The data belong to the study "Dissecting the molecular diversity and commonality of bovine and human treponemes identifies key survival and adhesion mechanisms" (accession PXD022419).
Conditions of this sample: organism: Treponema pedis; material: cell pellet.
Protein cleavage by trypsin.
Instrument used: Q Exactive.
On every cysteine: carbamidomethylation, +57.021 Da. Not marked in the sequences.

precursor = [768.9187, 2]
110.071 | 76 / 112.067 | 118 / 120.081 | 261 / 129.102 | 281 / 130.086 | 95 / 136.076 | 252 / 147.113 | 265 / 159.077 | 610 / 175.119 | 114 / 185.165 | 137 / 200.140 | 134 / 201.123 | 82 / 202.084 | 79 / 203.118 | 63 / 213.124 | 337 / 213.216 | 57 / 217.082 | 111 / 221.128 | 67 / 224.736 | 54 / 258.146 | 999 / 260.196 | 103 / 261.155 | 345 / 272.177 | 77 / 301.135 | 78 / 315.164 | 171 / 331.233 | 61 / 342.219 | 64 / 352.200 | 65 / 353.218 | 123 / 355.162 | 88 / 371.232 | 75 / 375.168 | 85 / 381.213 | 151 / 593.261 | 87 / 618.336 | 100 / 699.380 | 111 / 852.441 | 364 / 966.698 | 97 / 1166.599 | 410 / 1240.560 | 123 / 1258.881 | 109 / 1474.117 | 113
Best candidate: SAVISNISFSAEALK [99%]
Modifications: none
Intensity explained: 57%
Backbone bonds with an ion: 8 of 14
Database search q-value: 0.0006
From protein: HAD superfamily hydrolase (TPE_2256, S5ZWG2)
Protein positions: 128-142
Neutral mass: 1535.823 Da
Interpreted peaks:
m/z 258.146: b3
m/z 159.077: b2
m/z 1166.599: y11
m/z 852.441: y8
m/z 129.102: y1-H2O
m/z 147.113: y1
m/z 120.081: immonium F
m/z 315.164: internal-ISN
m/z 353.218: b4-H2O
m/z 260.196: y2
m/z 618.336: y6
m/z 130.086: y1-NH3
m/z 201.123: internal-IS
m/z 202.084: internal-SN
m/z 371.232: b4
m/z 331.233: y3